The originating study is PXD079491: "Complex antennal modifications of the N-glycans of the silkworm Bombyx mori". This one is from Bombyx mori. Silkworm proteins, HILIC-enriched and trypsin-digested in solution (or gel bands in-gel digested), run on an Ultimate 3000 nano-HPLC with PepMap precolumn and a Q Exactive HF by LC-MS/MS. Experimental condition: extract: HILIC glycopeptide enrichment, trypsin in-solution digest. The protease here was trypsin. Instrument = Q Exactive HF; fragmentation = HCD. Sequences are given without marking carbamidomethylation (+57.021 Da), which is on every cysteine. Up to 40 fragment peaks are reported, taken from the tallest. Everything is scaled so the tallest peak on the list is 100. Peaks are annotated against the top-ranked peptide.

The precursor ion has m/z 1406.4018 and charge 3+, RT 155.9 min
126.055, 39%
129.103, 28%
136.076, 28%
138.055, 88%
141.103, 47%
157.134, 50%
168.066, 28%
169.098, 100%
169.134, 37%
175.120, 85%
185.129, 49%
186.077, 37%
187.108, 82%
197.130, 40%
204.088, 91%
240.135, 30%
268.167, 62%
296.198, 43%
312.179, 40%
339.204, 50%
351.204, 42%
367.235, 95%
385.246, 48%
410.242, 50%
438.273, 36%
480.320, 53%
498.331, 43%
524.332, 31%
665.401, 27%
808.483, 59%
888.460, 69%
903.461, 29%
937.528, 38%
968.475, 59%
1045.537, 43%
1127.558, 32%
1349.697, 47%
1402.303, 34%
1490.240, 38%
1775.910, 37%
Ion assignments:
169.10,VS-H2O internal
367.24,b4-H2O
175.12,y1
187.11,VS internal
888.46,y17++
808.48,y8
968.48,y18++
480.32,b5-H2O
157.13,a2
185.13,b2
385.25,b4
1349.70,y13
498.33,b5
312.18,y2
1490.24,y28++
937.53,y9
1775.91,y17
524.33,y4
Best candidate: AIISLLQNEQKPSTQVDVFGICPTEVSTSHEGGAVIVHR, probability 0.90
Modifications: only the fixed ones | Elemental formula: C183H298N52O60S | Monoisotopic mass: 4216.1587 Da | Precursor mass error: +5.9 ppm | Explained intensity: 52% | Neutral mass: 4216.184 Da | Order taken from the database: A1-I2, I3-S4, L6-K11, P12-I21, P23-V26, S27-H30, G32-V35, I36-V37